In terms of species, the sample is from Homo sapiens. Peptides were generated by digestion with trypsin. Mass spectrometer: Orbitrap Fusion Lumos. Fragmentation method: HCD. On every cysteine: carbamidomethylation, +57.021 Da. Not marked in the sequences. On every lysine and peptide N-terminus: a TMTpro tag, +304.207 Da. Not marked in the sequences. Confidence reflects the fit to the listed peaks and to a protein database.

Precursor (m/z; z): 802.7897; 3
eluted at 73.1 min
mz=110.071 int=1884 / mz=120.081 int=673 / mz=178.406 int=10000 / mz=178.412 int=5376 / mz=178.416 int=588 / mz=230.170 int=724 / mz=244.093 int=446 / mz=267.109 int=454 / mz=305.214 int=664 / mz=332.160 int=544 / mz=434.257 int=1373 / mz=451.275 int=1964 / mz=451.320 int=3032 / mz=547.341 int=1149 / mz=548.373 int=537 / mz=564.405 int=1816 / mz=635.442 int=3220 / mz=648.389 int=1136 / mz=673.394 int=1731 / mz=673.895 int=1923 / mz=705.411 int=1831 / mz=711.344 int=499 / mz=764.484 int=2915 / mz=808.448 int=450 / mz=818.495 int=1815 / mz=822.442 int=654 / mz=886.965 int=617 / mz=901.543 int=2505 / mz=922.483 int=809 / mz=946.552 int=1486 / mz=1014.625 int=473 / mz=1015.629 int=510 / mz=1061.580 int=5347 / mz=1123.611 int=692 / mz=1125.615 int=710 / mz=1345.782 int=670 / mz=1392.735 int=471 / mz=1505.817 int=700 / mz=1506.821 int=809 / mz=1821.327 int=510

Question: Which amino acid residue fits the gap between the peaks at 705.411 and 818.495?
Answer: Gap 113.084: leucine or isoleucine (L/I), residue mass 113.084.

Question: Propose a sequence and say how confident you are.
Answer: EITGIQDPSFLHEALK
Reliability: very high

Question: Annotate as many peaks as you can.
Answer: H immonium 110.071, F immonium 120.081, QD internal 244.093, HE internal 267.109, intact tag 305.214, PSF internal 332.160, b1 434.257, y5++ 451.275, y1 451.320, b2 547.341, y2 564.405, y3 635.442, b3 648.389, y9++ 673.394, y9++ M+1 673.895, b4 705.411, PSFLHE internal 711.344, y4 764.484, b5 818.495, y5 901.543, b6 946.552, y6 1014.625, y6 M+1 1015.629, b7 1061.580, y9 1345.782, b10 1392.735, b11 1505.817, b11 M+1 1506.821